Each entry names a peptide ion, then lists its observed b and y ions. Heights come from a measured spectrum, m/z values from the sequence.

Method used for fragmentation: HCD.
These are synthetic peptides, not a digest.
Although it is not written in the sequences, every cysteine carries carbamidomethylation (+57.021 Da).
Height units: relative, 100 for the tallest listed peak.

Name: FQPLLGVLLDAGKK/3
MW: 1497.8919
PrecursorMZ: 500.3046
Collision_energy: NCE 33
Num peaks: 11
147.113 18 y(1)
276.134 54 b(2)
403.266 33 y(4)
518.293 37 y(5)
612.390 100 y(12)^2
631.377 39 y(6)
656.377 14 b(6)
744.461 43 y(7)
755.445 27 b(7)
900.551 72 y(9)
1013.635 64 y(10)

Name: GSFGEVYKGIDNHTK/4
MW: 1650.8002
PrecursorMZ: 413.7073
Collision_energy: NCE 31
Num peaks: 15
145.061 39 b(2)
147.113 100 y(1)
193.113 6 y(3)^2
243.129 8 y(6)^3
248.160 21 y(2)
250.135 7 y(4)^2
456.749 44 y(8)^2
499.262 36 y(4)
538.280 39 y(9)^2
587.814 51 y(10)^2
614.289 21 y(5)
652.336 7 y(11)^2
680.846 34 y(12)^2
784.395 86 y(7)
912.490 32 y(8)

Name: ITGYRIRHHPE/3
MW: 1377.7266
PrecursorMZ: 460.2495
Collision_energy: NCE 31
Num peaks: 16
148.060 1 y(1)
215.139 3 b(2)
245.113 57 y(2)
382.172 2 y(3)
430.759 2 b(7)^2
472.762 1 y(7)^2
499.288 6 b(8)^2
519.231 1 y(4)
567.818 64 b(9)^2
582.805 35 y(9)^2
591.325 1 b(5)
633.329 100 y(10)^2
704.409 1 b(6)
788.416 1 y(6)
860.510 1 b(7)
997.569 1 b(8)

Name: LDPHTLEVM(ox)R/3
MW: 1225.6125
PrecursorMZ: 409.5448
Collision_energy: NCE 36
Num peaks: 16
175.119 100 y(1)
229.118 65 b(2)
232.119 4 b(4)^2
322.154 18 y(2)
326.171 13 b(3)
421.223 34 y(3)
451.232 52 y(7)^2
453.240 4 b(8)^2
463.230 14 b(4)
499.758 9 y(8)^2
550.265 33 y(4)
564.278 6 b(5)
663.349 54 y(5)
677.362 5 b(6)
764.397 90 y(6)
901.456 10 y(7)

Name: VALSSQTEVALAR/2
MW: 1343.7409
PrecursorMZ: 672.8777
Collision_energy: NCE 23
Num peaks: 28
171.113 52 b(2)
175.119 10 y(1)
246.156 25 y(2)
284.197 42 b(3)
359.240 21 y(3)
371.229 23 b(4)
430.277 31 y(4)
444.251 4 y(8)^2
458.261 5 b(5)
487.767 8 y(9)^2
529.346 18 y(5)
531.283 8 y(10)^2
586.320 13 b(6)
587.825 98 y(11)^2
623.344 20 y(12)^2
658.388 27 y(6)
687.367 6 b(7)
759.436 58 y(7)
816.410 7 b(8)
887.495 33 y(8)
915.478 9 b(9)
974.527 60 y(9)
986.515 6 b(10)
1061.559 100 y(10)
1099.599 7 b(11)
1170.636 2 b(12)
1174.643 24 y(11)
1245.680 4 y(12)

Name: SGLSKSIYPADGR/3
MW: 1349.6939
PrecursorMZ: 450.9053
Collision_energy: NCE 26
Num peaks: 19
145.061 3 b(2)
175.119 7 y(1)
232.140 18 y(2)
258.132 67 y(5)^2
339.664 6 y(6)^2
345.177 4 b(4)
347.167 10 y(3)
418.204 19 y(4)
418.729 3 b(8)^2
503.769 2 y(9)^2
515.257 100 y(5)
547.285 9 y(10)^2
560.304 7 b(6)
603.828 5 y(11)^2
632.338 4 y(12)^2
673.388 31 b(7)
678.321 9 y(6)
836.451 10 b(8)
878.437 4 y(8)

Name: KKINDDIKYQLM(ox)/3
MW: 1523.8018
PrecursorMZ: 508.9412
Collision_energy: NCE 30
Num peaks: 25
129.102 38 b(2)^2
166.053 100 y(1)
257.197 5 b(2)
279.137 21 y(2)
300.179 1 b(5)^2
349.681 3 y(5)^2
357.693 8 b(6)^2
370.281 5 b(3)
406.223 2 y(6)^2
407.196 1 y(3)
414.235 1 b(7)^2
478.282 2 b(8)^2
559.814 4 b(9)^2
570.259 3 y(4)
599.351 3 b(5)
623.843 15 b(10)^2
680.385 19 b(11)^2
698.354 19 y(5)
698.861 2 y(11)^2
714.378 11 b(6)
811.438 5 y(6)
827.462 7 b(7)
926.465 1 y(7)
955.557 2 b(8)
1041.492 1 y(8)

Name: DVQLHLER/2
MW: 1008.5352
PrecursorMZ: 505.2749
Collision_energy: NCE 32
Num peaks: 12
175.119 42 y(1)
215.103 35 b(2)
277.656 13 y(4)^2
304.162 10 y(2)
343.161 43 b(3)
398.227 19 y(6)^2
417.246 36 y(3)
447.761 16 y(7)^2
554.305 100 y(4)
593.304 8 b(5)
667.389 86 y(5)
795.447 71 y(6)

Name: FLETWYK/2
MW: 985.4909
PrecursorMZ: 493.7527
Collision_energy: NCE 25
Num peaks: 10
147.113 2 y(1)
261.160 26 b(2)
310.176 5 y(2)
390.202 3 b(3)
420.219 2 y(6)^2
491.250 1 b(4)
496.255 5 y(3)
597.303 14 y(4)
726.346 100 y(5)
839.430 28 y(6)

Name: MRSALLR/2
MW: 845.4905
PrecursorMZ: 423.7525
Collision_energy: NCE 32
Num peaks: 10
175.119 100 y(1)
288.149 7 b(2)
288.203 6 y(2)
358.232 8 y(6)^2
401.287 4 y(3)
446.218 8 b(4)
472.324 9 y(4)
559.302 25 b(5)
559.356 36 y(5)
672.386 26 b(6)

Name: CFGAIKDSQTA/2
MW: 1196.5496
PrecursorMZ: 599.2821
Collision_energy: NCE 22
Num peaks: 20
191.103 59 y(2)
308.106 58 b(2)
319.161 3 y(3)
365.128 25 b(3)
406.193 1 y(4)
436.165 40 b(4)
440.205 1 b(8)^2
504.234 20 b(9)^2
519.267 3 y(10)^2
549.249 28 b(5)
554.758 79 b(10)^2
649.315 35 y(6)
677.344 3 b(6)
762.399 43 y(7)
792.371 4 b(7)
833.436 13 y(8)
879.403 6 b(8)
890.458 100 y(9)
1007.461 54 b(9)
1037.526 4 y(10)

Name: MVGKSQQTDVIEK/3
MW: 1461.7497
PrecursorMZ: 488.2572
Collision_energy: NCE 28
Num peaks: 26
147.113 5 y(1)
231.116 11 b(2)
276.155 6 y(2)
288.138 1 b(3)
302.171 1 y(5)^2
352.695 1 y(6)^2
380.195 1 b(7)^2
389.239 4 y(3)
416.724 1 y(7)^2
430.718 1 b(8)^2
488.308 2 y(4)
524.269 1 y(9)^2
537.766 1 b(10)^2
588.317 4 y(10)^2
594.308 1 b(11)^2
603.335 3 y(5)
616.828 100 y(11)^2
631.323 1 b(6)
666.362 54 y(12)^2
704.383 6 y(6)
759.382 1 b(7)
832.441 2 y(7)
960.500 2 y(8)
975.456 1 b(9)
1047.532 8 y(9)
1074.525 1 b(10)

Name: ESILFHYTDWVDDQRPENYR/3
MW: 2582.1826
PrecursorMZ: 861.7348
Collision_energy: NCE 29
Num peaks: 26
175.119 2 y(1)
217.082 8 b(2)
330.166 19 b(3)
339.664 2 y(5)^2
443.250 10 b(4)
452.225 2 y(3)
481.744 83 y(7)^2
539.257 21 y(8)^2
596.771 2 y(9)^2
678.321 11 y(5)
727.377 10 b(6)
739.345 47 y(11)^2
796.858 9 y(12)^2
847.382 39 y(13)^2
890.441 6 b(7)
928.914 74 y(14)^2
962.480 10 y(7)
997.443 100 y(15)^2
1066.490 2 b(17)^2
1070.977 66 y(16)^2
1077.507 3 y(8)
1106.515 12 b(9)
1127.519 32 y(17)^2
1184.061 2 y(18)^2
1477.682 2 y(11)
1621.717 3 b(13)

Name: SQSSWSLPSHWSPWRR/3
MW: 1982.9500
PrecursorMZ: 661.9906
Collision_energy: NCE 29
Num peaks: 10
175.119 7 y(1)
216.098 25 b(2)
303.130 5 b(3)
604.807 19 y(9)^2
661.349 67 y(10)^2
704.865 34 y(11)^2
797.905 27 y(12)^2
841.421 35 y(13)^2
884.937 100 y(14)^2
887.464 3 y(6)